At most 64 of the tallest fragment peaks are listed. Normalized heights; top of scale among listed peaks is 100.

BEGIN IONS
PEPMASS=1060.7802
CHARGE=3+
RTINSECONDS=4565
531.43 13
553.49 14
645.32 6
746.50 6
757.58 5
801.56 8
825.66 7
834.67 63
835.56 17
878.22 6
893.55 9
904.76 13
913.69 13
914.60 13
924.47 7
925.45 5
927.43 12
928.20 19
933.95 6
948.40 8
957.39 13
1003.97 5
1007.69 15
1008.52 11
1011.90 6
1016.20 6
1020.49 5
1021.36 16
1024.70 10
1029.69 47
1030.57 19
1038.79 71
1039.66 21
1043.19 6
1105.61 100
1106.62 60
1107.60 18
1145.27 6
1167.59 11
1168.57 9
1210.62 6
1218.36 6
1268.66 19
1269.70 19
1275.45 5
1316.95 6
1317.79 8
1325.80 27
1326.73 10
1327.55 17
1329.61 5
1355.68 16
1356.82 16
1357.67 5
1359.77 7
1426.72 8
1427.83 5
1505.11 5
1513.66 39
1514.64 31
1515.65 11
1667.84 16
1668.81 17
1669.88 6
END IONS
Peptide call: TRDGSDYEGWC[+57.0215]WPGSASYPDFTNPQMR
Assignment confidence: 0.99
Mods: carbamidomethylation on C11
Calculated mass: 3179.3138 Da
Precursor error: +1.6 ppm
Explained intensity: 66%
Cleavages seen: 13 of 26
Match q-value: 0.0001
Neutral mass: 3179.319 Da
Stretches of unproven order: T1-E8, G9-W10, P13-S15, P24-R27
Fragment ions: 531.43 -> y4, 645.32 -> y5, 746.50 -> y6, 893.55 -> y7, 1008.52 -> y8, 1105.61 -> y9, 553.49 -> y9^2+, 1268.66 -> y10, 1355.68 -> y11, 1426.72 -> y12, 1667.84 -> y15, 927.43 -> y16^2+, 1007.69 -> y17^2+, 924.47 -> b8, 1167.59 -> b10, 1327.55 -> b11, 913.69 -> b16^2+, 1038.79 -> b18^2+, 1218.36 -> b21^2+, 1325.80 -> b23^2+, 1029.69 -> b18-H2O^2+, 834.67 -> y15^2+ or b14^2+, 1513.66 -> b12 or y13, 1106.62 -> y9 isotope, 1168.57 -> b10 isotope, 1269.70 -> y10 isotope, 1356.82 -> y11 isotope, 1427.83 -> y12 isotope, 1668.81 -> y15 isotope

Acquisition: The sample material stems from Rattus norvegicus. Membrane protein extraction (Mem-PER kit), urea/thiourea denaturation, DTT/iodoacetamide, acetone precipitation, trypsin digestion, C18 cleanup; nanoLC 2 h gradient, Orbitrap Fusion Lumos, CID MS2 in ion trap; each sample injected twice. Conditions of this sample: material: neonatal rat cardiomyocytes, membrane protein fraction. Digest: trypsin. Instrument used: Orbitrap Fusion Lumos. Expect fragment mass errors of up to 0.5 m/z.